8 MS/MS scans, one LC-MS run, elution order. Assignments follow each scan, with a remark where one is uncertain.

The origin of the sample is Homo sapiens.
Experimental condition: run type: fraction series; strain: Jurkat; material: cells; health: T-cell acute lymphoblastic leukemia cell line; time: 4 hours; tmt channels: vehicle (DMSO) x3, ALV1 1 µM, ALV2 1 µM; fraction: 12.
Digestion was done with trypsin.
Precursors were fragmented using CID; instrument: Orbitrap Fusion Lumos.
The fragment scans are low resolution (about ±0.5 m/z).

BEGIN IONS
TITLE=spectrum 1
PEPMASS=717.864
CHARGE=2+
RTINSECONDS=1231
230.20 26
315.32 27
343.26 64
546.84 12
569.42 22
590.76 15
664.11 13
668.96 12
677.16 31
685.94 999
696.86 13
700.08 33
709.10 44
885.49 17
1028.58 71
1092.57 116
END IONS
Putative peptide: (tmt)-LPEM(ox)SGGQTNR
Estimated probability: 0.60
Runners-up: other [0.40]
Peak assignments:
y10	1092.57
b8-NH3	1028.58
b1	343.26
prec-H2O++	709.10
a1	315.32
b3	569.42

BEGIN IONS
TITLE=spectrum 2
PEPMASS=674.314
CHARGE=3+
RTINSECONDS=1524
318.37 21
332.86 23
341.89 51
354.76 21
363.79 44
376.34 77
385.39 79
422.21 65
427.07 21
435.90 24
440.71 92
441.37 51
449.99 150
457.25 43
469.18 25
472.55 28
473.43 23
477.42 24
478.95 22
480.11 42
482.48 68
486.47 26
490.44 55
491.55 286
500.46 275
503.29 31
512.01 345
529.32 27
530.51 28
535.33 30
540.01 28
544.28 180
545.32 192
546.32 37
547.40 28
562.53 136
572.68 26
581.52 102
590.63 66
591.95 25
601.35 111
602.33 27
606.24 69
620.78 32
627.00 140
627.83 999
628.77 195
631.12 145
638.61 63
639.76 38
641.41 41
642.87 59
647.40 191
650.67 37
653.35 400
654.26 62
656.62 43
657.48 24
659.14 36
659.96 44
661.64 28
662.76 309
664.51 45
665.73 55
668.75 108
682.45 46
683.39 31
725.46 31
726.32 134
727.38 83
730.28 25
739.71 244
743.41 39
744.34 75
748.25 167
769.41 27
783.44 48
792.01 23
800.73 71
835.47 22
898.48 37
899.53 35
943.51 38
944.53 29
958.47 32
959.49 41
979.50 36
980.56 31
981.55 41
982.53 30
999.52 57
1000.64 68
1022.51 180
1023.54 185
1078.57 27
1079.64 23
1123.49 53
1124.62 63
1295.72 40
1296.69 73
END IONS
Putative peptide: (tmt)-ISDHSETPNM(ox)ELSC(cam)R
Estimated probability: 0.99
Peak assignments:
y8++	512.01
b7-H2O++	491.55
b7++	500.46
b3	545.32
y5-NH3	647.40
y8	1022.51
b6++	449.99
y10++	627.00
y9++	562.53
prec-H2O+++	668.75
y3	422.21
b7	999.52
y9	1123.49
b4	682.45
b6	898.48
b3 isotope	546.32
y4	535.33
b5	769.41

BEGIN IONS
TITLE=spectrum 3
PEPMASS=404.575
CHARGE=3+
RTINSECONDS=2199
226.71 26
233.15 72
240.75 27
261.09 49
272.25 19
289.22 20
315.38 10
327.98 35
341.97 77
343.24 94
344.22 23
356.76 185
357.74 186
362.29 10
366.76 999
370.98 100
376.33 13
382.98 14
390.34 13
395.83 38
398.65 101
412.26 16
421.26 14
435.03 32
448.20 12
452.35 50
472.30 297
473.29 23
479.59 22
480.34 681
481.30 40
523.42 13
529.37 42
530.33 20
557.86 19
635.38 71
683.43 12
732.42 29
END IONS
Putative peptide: (tmt)-LHPYTVPR
Estimated probability: 0.99
Peak assignments:
y6++	366.76
b2	480.34
y4	472.30
y6-H2O++	357.74
prec-H2O+++	398.65
b4++	370.98
b1	343.24
y5	635.38
a2	452.35
b2 isotope	481.30
y6	732.42
b2++	240.75
y4 isotope	473.29

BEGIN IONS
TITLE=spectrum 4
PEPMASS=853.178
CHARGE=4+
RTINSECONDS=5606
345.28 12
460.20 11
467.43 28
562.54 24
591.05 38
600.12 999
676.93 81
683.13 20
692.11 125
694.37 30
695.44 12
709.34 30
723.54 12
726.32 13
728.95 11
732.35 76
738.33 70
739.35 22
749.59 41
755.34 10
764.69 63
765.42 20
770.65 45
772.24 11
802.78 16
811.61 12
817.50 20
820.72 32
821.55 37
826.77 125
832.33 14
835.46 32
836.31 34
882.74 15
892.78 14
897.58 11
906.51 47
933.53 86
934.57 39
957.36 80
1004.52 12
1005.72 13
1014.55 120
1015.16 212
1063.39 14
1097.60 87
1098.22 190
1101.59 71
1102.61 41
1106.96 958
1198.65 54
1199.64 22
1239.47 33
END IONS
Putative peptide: (tmt)-DPTTPTVHLHDVQLEDPSPPAPAAPHTGPEG
Estimated probability: 0.90
Peak assignments:
y13++	600.12
b18++	1106.96
y15++	692.11
b21+++	826.77
b16++	1014.55
b18-H2O++	1097.60
y10	933.53
b16+++	676.93
b15++	957.36
y12	1101.59
y13	1198.65
y16++	749.59
y12 isotope	1102.61
b21++	1239.47
y7	694.37
y10++	467.43
y13 isotope	1199.64
y8	765.42
y7 isotope	695.44

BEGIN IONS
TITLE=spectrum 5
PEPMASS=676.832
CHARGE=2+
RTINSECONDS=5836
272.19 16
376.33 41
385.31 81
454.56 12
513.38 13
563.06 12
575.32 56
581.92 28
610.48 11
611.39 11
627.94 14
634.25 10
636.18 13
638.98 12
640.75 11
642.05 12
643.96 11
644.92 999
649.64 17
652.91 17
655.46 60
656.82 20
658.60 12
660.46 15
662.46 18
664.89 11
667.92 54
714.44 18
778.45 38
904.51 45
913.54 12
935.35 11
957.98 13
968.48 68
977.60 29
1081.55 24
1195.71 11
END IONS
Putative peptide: (tmt)-MVDM(ox)MDLPR
Estimated probability: 0.45
Runners-up: (tmt)-MVDMM(ox)DLPR [0.45]
The site of the modification is ambiguous.
Peak assignments, taking the likeliest candidate:
y3	385.31
b6	968.48
b3	575.32
prec-H2O++	667.92
y6	778.45
b7	1081.55
y2	272.19

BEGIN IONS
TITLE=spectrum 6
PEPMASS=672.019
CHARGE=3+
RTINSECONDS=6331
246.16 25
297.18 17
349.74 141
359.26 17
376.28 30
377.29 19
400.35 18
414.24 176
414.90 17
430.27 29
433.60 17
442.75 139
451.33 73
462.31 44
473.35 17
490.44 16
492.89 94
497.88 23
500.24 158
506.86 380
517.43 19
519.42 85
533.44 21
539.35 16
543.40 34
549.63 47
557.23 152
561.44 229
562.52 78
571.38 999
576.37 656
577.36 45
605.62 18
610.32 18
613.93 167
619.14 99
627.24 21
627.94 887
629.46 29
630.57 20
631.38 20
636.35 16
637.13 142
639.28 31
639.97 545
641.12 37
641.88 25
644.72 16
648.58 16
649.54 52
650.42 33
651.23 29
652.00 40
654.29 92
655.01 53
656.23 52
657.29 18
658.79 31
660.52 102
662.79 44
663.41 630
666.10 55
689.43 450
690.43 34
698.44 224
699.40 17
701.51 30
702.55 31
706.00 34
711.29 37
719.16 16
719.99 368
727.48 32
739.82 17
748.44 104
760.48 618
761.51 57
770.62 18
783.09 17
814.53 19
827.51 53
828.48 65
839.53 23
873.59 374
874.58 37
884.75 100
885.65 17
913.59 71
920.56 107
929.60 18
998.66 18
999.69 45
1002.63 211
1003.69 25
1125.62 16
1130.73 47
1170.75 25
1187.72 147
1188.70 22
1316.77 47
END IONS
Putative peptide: (tmt)-MTVHEGQELALGC(cam)LAR
Estimated probability: 0.99
Peak assignments:
b8++	571.38
b9++	627.94
y5	576.37
b10++	663.41
y7	760.48
y6	689.43
b7++	506.86
y8	873.59
b11++	719.99
b3	561.44
b4	698.44
y9	1002.63
b5++	414.24
y11	1187.72
b4++	349.74
b6++	442.75
b15++	920.56
b12++	748.44
b9-H2O++	619.14
y9-H2O++	492.89
y4	519.42
b3 isotope	562.52
b13++	828.48
y7 isotope	761.51
y10	1130.73
y12	1316.77
y5 isotope	577.36
b2	462.31
y8 isotope	874.58
b3-H2O	543.40
y6 isotope	690.43
y13++	727.48
y9 isotope	1003.69
y2	246.16
y11 isotope	1188.70
a3	533.44
b4 isotope	699.40

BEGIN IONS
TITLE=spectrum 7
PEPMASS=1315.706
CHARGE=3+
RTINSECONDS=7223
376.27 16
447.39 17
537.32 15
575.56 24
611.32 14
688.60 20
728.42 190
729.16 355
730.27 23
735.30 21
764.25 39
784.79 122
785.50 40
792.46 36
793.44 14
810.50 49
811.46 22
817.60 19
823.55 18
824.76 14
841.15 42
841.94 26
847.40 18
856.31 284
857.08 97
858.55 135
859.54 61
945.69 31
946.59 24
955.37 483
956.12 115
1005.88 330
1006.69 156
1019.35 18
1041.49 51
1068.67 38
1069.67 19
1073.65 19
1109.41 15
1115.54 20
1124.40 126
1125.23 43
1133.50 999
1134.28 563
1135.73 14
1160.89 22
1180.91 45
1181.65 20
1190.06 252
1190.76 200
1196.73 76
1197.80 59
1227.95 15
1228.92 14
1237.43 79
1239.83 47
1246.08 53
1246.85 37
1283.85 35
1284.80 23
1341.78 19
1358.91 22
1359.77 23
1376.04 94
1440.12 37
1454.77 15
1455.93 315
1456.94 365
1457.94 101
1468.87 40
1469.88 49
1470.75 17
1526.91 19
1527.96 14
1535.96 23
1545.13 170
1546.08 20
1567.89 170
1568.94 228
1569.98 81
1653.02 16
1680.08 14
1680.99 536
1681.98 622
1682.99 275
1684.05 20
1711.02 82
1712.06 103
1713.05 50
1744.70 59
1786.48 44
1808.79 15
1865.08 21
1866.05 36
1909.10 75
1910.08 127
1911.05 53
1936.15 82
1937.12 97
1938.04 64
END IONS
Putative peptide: (tmt)-TQPSSQPLQSGQVLPSATPTPSAPPTSQQELQAK(tmt)
Estimated probability: 0.99
Peak assignments:
y20++	1133.50
b14 isotope	1681.98
b14	1680.99
y16++	955.37
y17++	1005.88
y11	1455.93
y14++	856.31
y21++	1190.06
y11++	728.42
b13	1567.89
b6	858.55
y20-H2O++	1124.40
y14 isotope	1712.06
b17 isotope	1937.12
y14	1711.02
b17	1936.15
b9	1196.73
y16	1909.10
b6 isotope	859.54
b9 isotope	1197.80
b12	1468.87
b8	1068.67
b10	1283.85
y6	945.69
y3	575.56
y10 isotope	1359.77
b10 isotope	1284.80
y10	1358.91
b16	1865.08
y12	1526.91
y7	1073.65
b8 isotope	1069.67
y5	817.60
y2	447.39
y12 isotope	1527.96

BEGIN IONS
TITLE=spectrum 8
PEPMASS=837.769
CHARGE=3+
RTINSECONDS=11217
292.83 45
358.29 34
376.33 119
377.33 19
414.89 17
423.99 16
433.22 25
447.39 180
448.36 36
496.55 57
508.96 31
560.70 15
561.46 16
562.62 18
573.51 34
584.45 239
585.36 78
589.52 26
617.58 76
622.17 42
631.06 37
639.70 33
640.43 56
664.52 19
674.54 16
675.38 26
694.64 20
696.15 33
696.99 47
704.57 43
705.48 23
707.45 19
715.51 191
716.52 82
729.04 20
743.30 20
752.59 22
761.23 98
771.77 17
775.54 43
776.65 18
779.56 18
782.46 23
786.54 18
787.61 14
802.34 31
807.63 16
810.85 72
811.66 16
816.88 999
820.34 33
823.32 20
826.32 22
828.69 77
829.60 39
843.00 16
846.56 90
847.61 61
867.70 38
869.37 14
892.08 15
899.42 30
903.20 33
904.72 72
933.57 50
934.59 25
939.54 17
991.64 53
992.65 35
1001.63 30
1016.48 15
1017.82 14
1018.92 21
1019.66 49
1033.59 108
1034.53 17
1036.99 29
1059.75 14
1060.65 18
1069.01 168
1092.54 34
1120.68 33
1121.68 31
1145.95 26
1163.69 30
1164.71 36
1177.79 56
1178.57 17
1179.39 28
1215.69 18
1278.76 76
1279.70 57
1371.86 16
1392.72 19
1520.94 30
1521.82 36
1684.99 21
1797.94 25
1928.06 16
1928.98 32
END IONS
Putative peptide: (tmt)-VM(ox)IDAASTEDLEYLMHAK(tmt)
Estimated probability: 0.99
Peak assignments:
y3	584.45
y4	715.51
y2	447.39
b17++	1069.01
y1	376.33
b12++	761.23
b6	846.56
y4 isotope	716.52
y3 isotope	585.36
y5	828.69
b10	1278.76
y8++	617.58
y14++	904.72
b6 isotope	847.61
y6++	496.55
b10 isotope	1279.70
y6	991.64
b7	933.57
y3++	292.83
b5	775.54
b4	704.57
y5 isotope	829.60
b10-H2O++	631.06
y6 isotope	992.65
b9-H2O++	573.51
y7	1120.68
b9	1163.69
b12	1520.94
b3	589.52
b7 isotope	934.59
b4 isotope	705.48
y1 isotope	377.33
b5 isotope	776.65